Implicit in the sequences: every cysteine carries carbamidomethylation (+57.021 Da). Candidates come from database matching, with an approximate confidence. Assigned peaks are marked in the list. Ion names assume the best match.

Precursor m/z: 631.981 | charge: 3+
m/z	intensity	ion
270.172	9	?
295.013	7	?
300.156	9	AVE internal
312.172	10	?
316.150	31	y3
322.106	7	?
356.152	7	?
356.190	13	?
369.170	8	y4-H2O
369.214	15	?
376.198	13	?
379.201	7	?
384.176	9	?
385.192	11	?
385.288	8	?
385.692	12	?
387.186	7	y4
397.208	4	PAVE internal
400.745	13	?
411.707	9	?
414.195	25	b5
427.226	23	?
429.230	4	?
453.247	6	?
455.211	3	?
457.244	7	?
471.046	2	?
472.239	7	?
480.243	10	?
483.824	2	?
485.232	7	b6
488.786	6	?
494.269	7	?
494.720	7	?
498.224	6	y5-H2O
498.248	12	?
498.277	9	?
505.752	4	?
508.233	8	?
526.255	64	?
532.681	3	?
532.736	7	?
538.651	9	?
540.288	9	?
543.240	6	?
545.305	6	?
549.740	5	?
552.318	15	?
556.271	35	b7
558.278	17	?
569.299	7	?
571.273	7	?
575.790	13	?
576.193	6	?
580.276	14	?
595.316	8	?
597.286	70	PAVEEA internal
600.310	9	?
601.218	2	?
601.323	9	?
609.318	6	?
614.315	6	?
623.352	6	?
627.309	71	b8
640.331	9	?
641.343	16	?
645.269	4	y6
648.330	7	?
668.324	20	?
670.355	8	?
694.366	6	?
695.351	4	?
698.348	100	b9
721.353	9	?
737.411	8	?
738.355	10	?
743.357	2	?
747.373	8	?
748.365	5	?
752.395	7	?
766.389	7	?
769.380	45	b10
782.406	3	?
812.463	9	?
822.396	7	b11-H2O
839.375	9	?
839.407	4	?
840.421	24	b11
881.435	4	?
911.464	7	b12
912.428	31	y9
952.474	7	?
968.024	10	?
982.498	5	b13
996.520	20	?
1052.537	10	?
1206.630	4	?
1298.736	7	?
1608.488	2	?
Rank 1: AAAAEAAAAAAAAPAVEEAPAE
ID confidence: 0.99
Modified residues: none | Share of listed intensity explained: 41% | Precursor neutral mass: 1892.921 Da | Peptide ends: one end was not made by the enzyme | Order not fixed by the main ion series: A1-E5, P14-V16, P20-E22

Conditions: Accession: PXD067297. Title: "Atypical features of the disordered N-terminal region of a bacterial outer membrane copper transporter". The biological source of the sample is Caulobacter vibrioides NA1000. The sample: strain: NA1000; medium: PYE. The digesting enzyme was trypsin. The instrument in this experiment was timsTOF Pro.